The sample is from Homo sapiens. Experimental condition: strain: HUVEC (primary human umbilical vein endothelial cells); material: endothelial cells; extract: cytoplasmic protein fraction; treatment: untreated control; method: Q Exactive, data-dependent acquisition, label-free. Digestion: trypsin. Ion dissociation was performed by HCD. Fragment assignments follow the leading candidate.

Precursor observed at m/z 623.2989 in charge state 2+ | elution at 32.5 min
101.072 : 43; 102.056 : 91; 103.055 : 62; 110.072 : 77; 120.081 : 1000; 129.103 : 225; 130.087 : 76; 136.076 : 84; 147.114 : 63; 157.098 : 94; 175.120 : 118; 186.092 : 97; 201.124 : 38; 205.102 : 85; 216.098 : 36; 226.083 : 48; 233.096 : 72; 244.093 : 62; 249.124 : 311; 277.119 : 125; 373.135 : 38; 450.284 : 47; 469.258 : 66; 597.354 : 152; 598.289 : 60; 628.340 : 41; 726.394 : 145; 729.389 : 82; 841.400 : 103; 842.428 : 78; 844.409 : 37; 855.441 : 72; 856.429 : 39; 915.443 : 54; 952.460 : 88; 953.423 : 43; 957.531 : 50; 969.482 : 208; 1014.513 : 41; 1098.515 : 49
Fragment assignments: 147.11 y1 +K, 450.28 y3 +FR, 597.35 y4 +F, 726.39 y5 +E, 855.44 y6 +E, 969.48 y7 +N, 1098.52 y8 +E, 277.12 b2 +FE, 129.10 y1-H2O, 130.09 y1-NH3, 952.46 y7-NH3, 249.12 a2, 216.10 internal-EN-CO, 226.08 internal-EN-H2O, 244.09 internal-EN, 373.14 internal-ENE, 102.06 imm E, 120.08 imm F
Proposed peptides:
1) FENEEFFRK, probability 99%
Precursor error: +0.5 ppm
Bonds covered: 7 of 8
From protein: Core-binding factor subunit beta (CBFB, Q13951)
Protein positions: 12-20
Order taken from the database: F7-R8